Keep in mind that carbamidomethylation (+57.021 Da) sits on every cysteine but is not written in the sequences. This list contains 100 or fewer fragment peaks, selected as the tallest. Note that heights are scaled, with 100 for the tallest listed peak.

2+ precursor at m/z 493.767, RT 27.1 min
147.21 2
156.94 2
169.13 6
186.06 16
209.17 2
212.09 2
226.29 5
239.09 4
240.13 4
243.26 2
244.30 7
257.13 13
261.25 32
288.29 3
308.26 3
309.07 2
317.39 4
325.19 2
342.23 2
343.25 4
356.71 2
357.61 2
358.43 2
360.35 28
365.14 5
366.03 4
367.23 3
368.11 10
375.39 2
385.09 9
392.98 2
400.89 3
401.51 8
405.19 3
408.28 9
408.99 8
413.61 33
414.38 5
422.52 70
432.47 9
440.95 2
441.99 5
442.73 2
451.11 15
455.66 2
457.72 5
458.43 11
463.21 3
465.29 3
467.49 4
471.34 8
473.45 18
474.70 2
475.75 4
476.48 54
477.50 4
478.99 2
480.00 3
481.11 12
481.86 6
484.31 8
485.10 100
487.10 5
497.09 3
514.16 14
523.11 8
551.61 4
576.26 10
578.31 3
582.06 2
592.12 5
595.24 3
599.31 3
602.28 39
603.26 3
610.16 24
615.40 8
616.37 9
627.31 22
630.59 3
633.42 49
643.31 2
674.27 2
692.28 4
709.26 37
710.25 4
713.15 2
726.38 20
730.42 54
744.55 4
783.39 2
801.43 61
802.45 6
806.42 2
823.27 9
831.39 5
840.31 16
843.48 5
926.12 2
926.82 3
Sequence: ANAQEIVNK
Reliability: very strong
PTMs: none; Elemental formula: C41H71N13O15; Calculated mass: 985.5193 Da; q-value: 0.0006
Labelled peaks:
- 147.21: y1
- 169.13: b2-NH3
- 186.06: b2
- 239.09: b3-H2O
- 257.13: b3
- 261.25: y2
- 342.23: y3-H2O
- 343.25: y3-NH3
- 360.35: y3
- 368.11: b4-NH3
- 385.09: b4
- 401.51: y7^2
- 458.43: y8^2
- 473.45: y4
- 485.10: precursor-H2O^2
- 514.16: b5
- 599.31: a6
- 602.28: y5
- 603.26: y5+i
- 627.31: b6
- 726.38: b7
- 730.42: y6
- 783.39: y7-H2O
- 801.43: y7
- 802.45: y7+i
- 840.31: b8

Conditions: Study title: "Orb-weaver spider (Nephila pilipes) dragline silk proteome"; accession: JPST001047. Sample: Nephila pilipes. Experimental condition: material: dragline silk. The proteins were cleaved with trypsin. Run on LTQ Orbitrap. Fragments were measured at unit resolution, so match them within 0.5 m/z.